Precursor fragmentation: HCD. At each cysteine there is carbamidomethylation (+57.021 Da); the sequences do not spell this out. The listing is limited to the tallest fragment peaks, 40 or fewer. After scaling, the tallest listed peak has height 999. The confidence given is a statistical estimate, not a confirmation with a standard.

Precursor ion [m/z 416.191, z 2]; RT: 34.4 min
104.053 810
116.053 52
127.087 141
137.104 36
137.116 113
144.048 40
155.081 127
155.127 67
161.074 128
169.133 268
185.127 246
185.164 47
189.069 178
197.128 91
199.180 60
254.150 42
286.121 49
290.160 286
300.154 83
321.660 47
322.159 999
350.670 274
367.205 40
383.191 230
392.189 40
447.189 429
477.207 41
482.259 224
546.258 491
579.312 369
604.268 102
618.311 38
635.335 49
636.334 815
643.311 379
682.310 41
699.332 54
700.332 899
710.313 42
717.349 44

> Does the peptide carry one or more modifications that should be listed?
Yes, this peptide carries oxidation on M5.

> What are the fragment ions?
[(300.154, "y3"), (447.189, "y4"), (546.258, "y5"), (643.311, "y6"), (700.332, "y7"), (189.069, "b2"), (286.121, "b3"), (383.191, "y4-CH4SO"), (482.259, "y5-CH4SO"), (579.312, "y6-CH4SO"), (636.334, "y7-CH4SO"), (161.074, "a2"), (127.087, "int(GP-CO)"), (155.081, "int(GP)"), (169.133, "int(PV-CO)"), (197.128, "int(PV)"), (254.150, "int(GPV)"), (104.053, "imm M")]

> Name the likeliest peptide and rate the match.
{"MGPVM[+15.9949]PPS": 0.90}